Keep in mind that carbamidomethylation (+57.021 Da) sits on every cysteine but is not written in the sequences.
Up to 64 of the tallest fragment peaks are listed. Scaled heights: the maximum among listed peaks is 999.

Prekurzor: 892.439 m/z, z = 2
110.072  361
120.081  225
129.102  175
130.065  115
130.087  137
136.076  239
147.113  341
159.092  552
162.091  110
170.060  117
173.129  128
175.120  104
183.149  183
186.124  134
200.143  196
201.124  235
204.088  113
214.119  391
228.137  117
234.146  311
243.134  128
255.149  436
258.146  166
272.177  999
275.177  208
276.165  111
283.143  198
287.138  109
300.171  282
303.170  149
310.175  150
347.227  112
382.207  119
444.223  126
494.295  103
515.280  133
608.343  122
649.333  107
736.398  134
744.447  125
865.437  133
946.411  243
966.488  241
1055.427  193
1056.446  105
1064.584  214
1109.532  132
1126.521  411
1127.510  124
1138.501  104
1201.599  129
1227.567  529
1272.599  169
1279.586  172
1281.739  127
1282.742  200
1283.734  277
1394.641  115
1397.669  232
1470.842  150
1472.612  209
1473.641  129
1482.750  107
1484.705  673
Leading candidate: WLSGLTCTEQNFISK
Confidence in the match: very high
Modifications: only the fixed ones; Chemical formula: C79H122N20O25S; Share of listed intensity explained: 47%; Bonds covered: 13 of 14; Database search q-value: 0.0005; Measured neutral mass: 1782.863 Da
Fragment assignments:
y1	147.11
y2	234.15
y3	347.23
y4	494.30
y5	608.34
y6	736.40
y7	865.44
y8	966.49
y9	1126.52
y10	1227.57
y12	1397.67
y13	1484.71
b2	300.17
b4	444.22
y1-H2O	129.10
y1-NH3	130.09
a2	272.18
int LS-CO	173.13
int LS	201.12
int LSG	258.15
immonium F	120.08
immonium W	159.09

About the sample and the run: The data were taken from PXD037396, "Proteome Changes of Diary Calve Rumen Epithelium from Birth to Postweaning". Species of origin: Bos taurus. Recorded for this sample: strain: Holstein; material: rumen epithelium. Proteins were proteolysed with trypsin. Setup: Q Exactive HF, HCD.